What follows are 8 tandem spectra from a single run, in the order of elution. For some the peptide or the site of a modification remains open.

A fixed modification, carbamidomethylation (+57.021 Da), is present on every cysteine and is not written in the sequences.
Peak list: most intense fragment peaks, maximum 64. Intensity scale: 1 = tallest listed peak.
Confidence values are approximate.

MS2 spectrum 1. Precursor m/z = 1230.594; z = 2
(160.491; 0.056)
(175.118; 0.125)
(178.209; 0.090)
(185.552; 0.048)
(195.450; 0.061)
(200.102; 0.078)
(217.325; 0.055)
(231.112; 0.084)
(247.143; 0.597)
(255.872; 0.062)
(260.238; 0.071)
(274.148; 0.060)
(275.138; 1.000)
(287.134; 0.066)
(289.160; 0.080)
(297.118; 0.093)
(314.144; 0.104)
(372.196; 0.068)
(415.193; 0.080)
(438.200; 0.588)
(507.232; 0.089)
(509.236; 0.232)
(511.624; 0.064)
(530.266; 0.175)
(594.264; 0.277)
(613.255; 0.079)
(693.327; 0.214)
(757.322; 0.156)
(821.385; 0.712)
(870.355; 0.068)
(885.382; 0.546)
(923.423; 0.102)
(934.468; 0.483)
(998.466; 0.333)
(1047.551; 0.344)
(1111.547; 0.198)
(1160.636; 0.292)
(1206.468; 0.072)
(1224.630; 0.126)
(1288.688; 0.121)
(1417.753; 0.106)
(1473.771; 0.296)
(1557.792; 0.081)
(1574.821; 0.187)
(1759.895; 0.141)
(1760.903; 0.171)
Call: (+26)-TFYAQGQTGQQLLLGAYSAM(ox)NR
Estimated confidence: 0.90
Protein match: succinate dehydrogenase (Fjoh_0676, A5FM52)
Protein's organism: Flavobacterium johnsoniae
Measured neutral mass: 2459.173 Da
Interpreted peaks:
- 175.118: y1
- 200.102: int. AQ
- 247.143: a2
- 275.138: b2
- 287.134: int. GQT
- 289.160: y2
- 314.144: int. QGQ
- 372.196: y3-CH4SO
- 415.193: int. QGQT
- 438.200: b3
- 507.232: y4
- 509.236: b4
- 530.266: y5-CH4SO
- 594.264: y5
- 693.327: y6-CH4SO
- 757.322: y6
- 821.385: y8-CH4SO
- 885.382: y8
- 923.423: b8
- 934.468: y9-CH4SO
- 998.466: y9
- 1047.551: y10-CH4SO
- 1111.547: y10
- 1160.636: y11-CH4SO
- 1224.630: y11
- 1288.688: y12-CH4SO
- 1473.771: y14-CH4SO
- 1557.792: b14-H2O
- 1574.821: y15-CH4SO
- 1759.895: y17-CH4SO
- 1760.903: y17-CH4SO 13C

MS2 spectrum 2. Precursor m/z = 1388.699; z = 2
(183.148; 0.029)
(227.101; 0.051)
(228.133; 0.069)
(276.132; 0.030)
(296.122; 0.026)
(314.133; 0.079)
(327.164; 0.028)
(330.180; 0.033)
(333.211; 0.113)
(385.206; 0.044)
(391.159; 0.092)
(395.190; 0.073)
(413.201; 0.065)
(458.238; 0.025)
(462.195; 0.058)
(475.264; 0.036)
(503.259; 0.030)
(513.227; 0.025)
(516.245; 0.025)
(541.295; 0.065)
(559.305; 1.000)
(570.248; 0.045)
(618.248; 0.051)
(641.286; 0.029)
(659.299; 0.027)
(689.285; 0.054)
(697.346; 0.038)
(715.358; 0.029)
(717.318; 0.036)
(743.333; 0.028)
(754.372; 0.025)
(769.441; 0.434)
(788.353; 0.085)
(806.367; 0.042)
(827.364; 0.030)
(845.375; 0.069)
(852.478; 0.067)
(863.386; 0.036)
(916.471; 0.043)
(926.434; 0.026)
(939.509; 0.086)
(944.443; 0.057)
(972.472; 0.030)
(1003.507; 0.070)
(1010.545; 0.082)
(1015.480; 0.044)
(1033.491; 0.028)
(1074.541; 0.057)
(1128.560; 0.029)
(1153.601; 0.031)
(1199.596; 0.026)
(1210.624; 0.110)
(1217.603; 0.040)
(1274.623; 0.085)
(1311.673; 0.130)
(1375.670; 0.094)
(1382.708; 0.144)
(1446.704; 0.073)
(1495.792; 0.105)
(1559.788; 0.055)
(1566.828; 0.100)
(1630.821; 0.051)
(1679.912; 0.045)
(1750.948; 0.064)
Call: GVAFGADSGTVALALATGE(me)ASM(ox)PIPESVK
Estimated confidence: 0.85
Protein match: Aconitase (Fjoh_1951, A5FII7)
Protein's organism: Flavobacterium johnsoniae
Measured neutral mass: 2775.383 Da
Interpreted peaks:
- 227.101: int. PE
- 228.133: b3
- 276.132: int. AFG
- 296.122: int. PES-H2O
- 314.133: int. PES
- 333.211: y3
- 391.159: int. FGAD
- 413.201: int. PESV
- 475.264: a6
- 503.259: b6
- 541.295: y5-H2O
- 559.305: y5
- 769.441: y7
- 845.375: b10-H2O
- 852.478: y8-CH4SO
- 863.386: b10
- 916.471: y8
- 939.509: y9-CH4SO
- 944.443: b11-H2O
- 1003.507: y9
- 1010.545: y10-CH4SO
- 1015.480: b12-H2O
- 1033.491: b12
- 1074.541: y10
- 1128.560: b13-H2O
- 1153.601: y11-CH4SO
- 1199.596: b14-H2O
- 1210.624: y12-CH4SO
- 1217.603: b14
- 1274.623: y12
- 1311.673: y13-CH4SO
- 1375.670: y13
- 1382.708: y14-CH4SO
- 1446.704: y14
- 1495.792: y15-CH4SO
- 1559.788: b18
- 1566.828: y16-CH4SO
- 1630.821: y16
- 1679.912: y17-CH4SO
- 1750.948: y18-CH4SO

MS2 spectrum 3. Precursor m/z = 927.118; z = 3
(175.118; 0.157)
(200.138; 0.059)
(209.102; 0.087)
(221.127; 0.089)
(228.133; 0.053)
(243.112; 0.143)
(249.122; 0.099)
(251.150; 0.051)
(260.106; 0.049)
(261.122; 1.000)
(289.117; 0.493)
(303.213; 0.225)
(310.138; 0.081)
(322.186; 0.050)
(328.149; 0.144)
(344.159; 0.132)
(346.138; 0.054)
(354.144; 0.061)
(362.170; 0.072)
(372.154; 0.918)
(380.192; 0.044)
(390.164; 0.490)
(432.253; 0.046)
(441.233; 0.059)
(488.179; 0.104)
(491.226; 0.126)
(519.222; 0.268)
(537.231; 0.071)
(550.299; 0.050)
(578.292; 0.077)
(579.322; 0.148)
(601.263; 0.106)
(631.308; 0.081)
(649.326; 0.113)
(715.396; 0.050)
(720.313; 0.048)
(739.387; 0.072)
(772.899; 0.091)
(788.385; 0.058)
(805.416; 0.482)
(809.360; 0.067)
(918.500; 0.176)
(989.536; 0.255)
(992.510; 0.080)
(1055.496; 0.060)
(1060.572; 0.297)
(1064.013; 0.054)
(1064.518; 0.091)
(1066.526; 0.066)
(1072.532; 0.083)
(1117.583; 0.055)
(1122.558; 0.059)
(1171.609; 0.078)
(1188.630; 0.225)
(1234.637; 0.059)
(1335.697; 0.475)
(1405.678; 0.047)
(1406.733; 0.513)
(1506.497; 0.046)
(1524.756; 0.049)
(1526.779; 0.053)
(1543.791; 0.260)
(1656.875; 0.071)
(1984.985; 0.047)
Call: (+26)-DFTFVCPTELHAFQAALPEFEKR
Estimated confidence: 0.90
Protein match: Thioredoxin peroxidase (Fjoh_2117, A5FI28)
Protein's organism: Flavobacterium johnsoniae
Measured neutral mass: 2778.332 Da
Interpreted peaks:
- 175.118: y1
- 209.102: int. HA
- 221.127: int. FT-CO
- 249.122: int. FT
- 251.150: int. LH
- 260.106: int. VC
- 261.122: a2
- 289.117: b2
- 303.213: y2
- 310.138: int. PTE-H2O
- 322.186: int. LHA
- 328.149: int. PTE
- 362.170: a3
- 372.154: b3-H2O
- 380.192: int. ELH
- 390.164: b3
- 432.253: y3
- 441.233: int. PTEL
- 488.179: int. CPTE
- 519.222: b4-H2O
- 537.231: b4
- 578.292: int. PTELH
- 579.322: y4
- 631.308: int. PEFEK
- 649.326: int. PTELHA
- 788.385: y6-NH3
- 805.416: y6
- 918.500: y7
- 989.536: y8
- 992.510: y17^2
- 1060.572: y9
- 1064.013: y18-NH3^2
- 1064.518: y18-NH3^2 13C
- 1072.532: y18^2
- 1171.609: y10-NH3
- 1188.630: y10
- 1335.697: y11
- 1406.733: y12
- 1526.779: y13-NH3
- 1543.791: y13
- 1656.875: y14

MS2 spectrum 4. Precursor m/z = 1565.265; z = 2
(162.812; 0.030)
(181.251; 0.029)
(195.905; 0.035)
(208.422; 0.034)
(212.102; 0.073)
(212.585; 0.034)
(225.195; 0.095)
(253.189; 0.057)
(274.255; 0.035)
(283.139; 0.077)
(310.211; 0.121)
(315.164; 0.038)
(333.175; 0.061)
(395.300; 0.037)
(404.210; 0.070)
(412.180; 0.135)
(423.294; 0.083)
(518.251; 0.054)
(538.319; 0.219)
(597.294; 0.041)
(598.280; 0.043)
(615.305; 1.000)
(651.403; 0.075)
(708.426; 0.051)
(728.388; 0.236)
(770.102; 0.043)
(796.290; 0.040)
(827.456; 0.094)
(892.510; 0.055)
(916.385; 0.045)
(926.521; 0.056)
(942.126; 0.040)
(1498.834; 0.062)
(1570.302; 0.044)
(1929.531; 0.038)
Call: (+26)-IIGIDLGTTNSCVSVM(ox)EGNEAVVIPNAEGK
Estimated confidence: 0.40
Measured neutral mass: 3128.515 Da
Interpreted peaks:
- 212.102: int. PN
- 225.195: a2
- 253.189: b2
- 283.139: int. PNA
- 310.211: b3
- 315.164: y3-H2O
- 333.175: y3
- 395.300: a4
- 404.210: y4
- 412.180: int. PNAE
- 423.294: b4
- 518.251: y5
- 538.319: b5
- 597.294: y6-H2O
- 598.280: y6-NH3
- 615.305: y6
- 651.403: b6
- 708.426: b7
- 728.388: y7
- 827.456: y8
- 892.510: b9-H2O
- 926.521: y9

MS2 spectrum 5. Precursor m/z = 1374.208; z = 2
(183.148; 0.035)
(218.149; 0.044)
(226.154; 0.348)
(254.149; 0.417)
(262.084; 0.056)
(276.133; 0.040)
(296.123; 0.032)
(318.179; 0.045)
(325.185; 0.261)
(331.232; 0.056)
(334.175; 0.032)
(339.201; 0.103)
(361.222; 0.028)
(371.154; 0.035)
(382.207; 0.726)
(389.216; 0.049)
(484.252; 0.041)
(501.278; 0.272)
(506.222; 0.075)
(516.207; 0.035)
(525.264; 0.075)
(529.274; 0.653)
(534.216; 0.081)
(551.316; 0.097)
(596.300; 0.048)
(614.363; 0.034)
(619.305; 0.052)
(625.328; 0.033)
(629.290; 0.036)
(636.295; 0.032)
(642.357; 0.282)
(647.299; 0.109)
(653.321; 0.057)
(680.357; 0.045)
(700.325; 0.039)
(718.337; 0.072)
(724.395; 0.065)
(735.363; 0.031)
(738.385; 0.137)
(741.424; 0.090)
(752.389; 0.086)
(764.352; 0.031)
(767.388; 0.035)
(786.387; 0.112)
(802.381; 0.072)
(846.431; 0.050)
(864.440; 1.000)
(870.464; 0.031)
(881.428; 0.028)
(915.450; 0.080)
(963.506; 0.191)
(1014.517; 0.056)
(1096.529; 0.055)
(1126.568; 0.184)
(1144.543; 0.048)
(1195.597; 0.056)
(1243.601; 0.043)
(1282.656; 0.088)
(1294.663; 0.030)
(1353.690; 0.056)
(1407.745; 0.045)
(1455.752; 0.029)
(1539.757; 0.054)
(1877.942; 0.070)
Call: (+26)-NIAGFLVEPIQGEAGVYVPSEGYLAK
Estimated confidence: 0.90
Protein match: ornithine aminotransferase (Fjoh_4657, A5FAX1)
Protein's organism: Flavobacterium johnsoniae
Measured neutral mass: 2746.401 Da
Interpreted peaks:
- 218.149: y2
- 226.154: a2
- 254.149: b2
- 276.133: int. AGF
- 318.179: int. GFL
- 325.185: b3
- 331.232: y3
- 334.175: int. GYL
- 339.201: int. PIQ
- 371.154: int. PSEG
- 382.207: b4
- 389.216: int. IAGF
- 501.278: a5
- 525.264: int. PIQGE
- 529.274: b5
- 534.216: int. PSEGY
- 551.316: y5
- 596.300: int. PIQGEA
- 614.363: a6
- 625.328: b6-NH3
- 642.357: b6
- 647.299: int. PSEGYL
- 680.357: y6
- 724.395: b7-NH3
- 741.424: b7
- 767.388: y7
- 846.431: y8-H2O
- 864.440: y8
- 870.464: b8
- 963.506: y9
- 1126.568: y10
- 1282.656: y12
- 1353.690: y13
- 1539.757: y15
- 1877.942: y18

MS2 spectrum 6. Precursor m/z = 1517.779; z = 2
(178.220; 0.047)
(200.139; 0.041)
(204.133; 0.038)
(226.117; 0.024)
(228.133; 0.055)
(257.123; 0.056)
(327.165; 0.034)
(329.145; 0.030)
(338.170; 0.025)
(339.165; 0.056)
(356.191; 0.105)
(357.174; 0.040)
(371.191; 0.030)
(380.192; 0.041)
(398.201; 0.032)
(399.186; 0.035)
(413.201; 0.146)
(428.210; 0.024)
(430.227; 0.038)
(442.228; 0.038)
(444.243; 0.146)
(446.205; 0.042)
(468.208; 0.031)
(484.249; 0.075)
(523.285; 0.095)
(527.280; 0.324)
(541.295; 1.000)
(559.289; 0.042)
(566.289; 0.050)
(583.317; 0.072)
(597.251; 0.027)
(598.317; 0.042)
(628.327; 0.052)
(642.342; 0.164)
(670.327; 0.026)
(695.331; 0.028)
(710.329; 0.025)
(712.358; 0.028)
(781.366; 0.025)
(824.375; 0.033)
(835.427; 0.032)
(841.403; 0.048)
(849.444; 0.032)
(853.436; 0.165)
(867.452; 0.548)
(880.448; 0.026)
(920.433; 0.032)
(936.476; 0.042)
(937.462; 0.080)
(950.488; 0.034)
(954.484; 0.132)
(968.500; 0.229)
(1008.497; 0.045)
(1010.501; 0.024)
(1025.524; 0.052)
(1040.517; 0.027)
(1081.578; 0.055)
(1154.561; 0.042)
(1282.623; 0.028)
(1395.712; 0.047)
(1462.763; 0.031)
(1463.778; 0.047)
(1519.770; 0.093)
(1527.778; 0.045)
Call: NLQQVEELAEQIIGM(ox)QLITPQTPPE(me)GK
Estimated confidence: 0.85
Protein match: Succinate--CoA ligase [ADP-forming] subunit beta (sucC, A5FHX8)
Protein's organism: Flavobacterium johnsoniae
Measured neutral mass: 3033.543 Da
Interpreted peaks:
- 200.139: a2
- 204.133: y2
- 226.117: int. PQ
- 228.133: b2
- 257.123: int. QQ
- 327.165: int. TPQ
- 329.145: int. AEQ
- 338.170: int. PPE(me)
- 339.165: b3-NH3
- 356.191: b3
- 357.174: int. QVE
- 371.191: int. EQI
- 428.210: int. TPQT
- 442.228: int. LAEQ
- 444.243: y4
- 446.205: int. IGM(ox)Q
- 484.249: b4
- 523.285: y5-H2O
- 541.295: y5
- 566.289: b5-NH3
- 583.317: b5
- 642.342: y6
- 695.331: b6-NH3
- 712.358: b6
- 824.375: b7-NH3
- 841.403: b7
- 849.444: y8-H2O
- 867.452: y8
- 936.476: b8-H2O
- 937.462: b8-NH3
- 950.488: y9-H2O
- 954.484: b8
- 968.500: y9
- 1008.497: b9-NH3
- 1025.524: b9
- 1081.578: y10
- 1154.561: b10
- 1282.623: b11
- 1395.712: b12

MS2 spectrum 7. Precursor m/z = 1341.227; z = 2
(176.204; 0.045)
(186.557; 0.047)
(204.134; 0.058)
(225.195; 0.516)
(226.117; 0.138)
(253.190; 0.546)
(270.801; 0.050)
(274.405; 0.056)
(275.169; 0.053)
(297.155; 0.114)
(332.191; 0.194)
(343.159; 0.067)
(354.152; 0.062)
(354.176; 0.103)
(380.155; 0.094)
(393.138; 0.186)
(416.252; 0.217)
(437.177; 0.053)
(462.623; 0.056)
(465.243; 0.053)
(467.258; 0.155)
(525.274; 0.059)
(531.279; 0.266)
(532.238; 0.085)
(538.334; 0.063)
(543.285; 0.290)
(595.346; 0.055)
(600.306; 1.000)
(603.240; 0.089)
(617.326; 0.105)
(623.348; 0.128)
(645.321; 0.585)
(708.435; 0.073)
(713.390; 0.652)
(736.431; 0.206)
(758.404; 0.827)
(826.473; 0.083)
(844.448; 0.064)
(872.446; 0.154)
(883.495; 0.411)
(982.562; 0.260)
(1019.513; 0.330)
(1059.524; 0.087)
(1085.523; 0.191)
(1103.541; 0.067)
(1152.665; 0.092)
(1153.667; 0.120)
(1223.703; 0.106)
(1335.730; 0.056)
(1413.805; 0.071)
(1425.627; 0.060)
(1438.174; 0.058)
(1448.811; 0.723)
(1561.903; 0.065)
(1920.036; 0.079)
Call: (+26)-LLYDNLNFTLPQAGIVGIIGPNGAGK
Estimated confidence: 0.90
Protein match: Energy-dependent translational throttle protein EttA (ettA, A5FFT5)
Protein's organism: Flavobacterium johnsoniae
Measured neutral mass: 2680.439 Da
Interpreted peaks:
- 204.134: y2
- 225.195: a2
- 226.117: int. PQ
- 253.190: b2
- 275.169: y3
- 297.155: int. PQA
- 332.191: y4
- 343.159: int. DNL
- 354.176: int. PQAG
- 393.138: int. YDN
- 416.252: b3
- 467.258: int. PQAGI
- 531.279: b4
- 543.285: y6
- 600.306: y7
- 617.326: a5
- 645.321: b5
- 713.390: y8
- 758.404: b6
- 826.473: y9
- 844.448: a7
- 872.446: b7
- 883.495: y10
- 982.562: y11
- 1019.513: b8
- 1103.541: b9-NH3
- 1152.665: y13
- 1153.667: y13 13C
- 1223.703: y14
- 1448.811: y16
- 1561.903: y17

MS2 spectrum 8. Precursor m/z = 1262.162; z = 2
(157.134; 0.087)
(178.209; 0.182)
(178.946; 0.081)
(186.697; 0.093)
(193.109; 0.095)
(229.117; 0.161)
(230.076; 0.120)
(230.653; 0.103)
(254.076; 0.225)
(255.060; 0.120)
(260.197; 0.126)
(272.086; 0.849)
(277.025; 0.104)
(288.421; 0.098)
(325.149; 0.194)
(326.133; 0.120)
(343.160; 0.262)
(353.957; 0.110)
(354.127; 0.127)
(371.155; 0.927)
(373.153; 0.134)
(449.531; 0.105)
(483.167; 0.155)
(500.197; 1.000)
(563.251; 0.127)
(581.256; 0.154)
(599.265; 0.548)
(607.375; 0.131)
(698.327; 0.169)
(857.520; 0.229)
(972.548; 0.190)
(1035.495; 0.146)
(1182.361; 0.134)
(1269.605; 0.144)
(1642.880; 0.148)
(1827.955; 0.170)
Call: (ac)-DNVEVVAINDLLDVDHLAYLLK
Estimated confidence: 0.35
Measured neutral mass: 2522.309 Da
Interpreted peaks:
- 229.117: int. VE
- 230.076: int. ND
- 254.076: b2-H2O
- 255.060: b2-NH3
- 260.197: y2
- 272.086: b2
- 343.160: a3
- 354.127: b3-NH3
- 371.155: b3
- 483.167: b4-NH3
- 500.197: b4
- 581.256: b5-H2O
- 599.265: b5
- 607.375: y5
- 698.327: b6
- 857.520: y7
- 972.548: y8

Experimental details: Sample species: Flavobacterium johnsoniae UW101. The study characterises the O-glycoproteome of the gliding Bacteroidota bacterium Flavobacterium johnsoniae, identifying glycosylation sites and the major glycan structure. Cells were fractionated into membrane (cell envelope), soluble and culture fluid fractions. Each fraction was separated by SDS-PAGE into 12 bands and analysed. Conditions of this sample: strain: UW101; material: soluble fraction; extract: SDS-PAGE gel bands, trypsin digest. The protease used was trypsin. The peptides were measured on Orbitrap Fusion Lumos.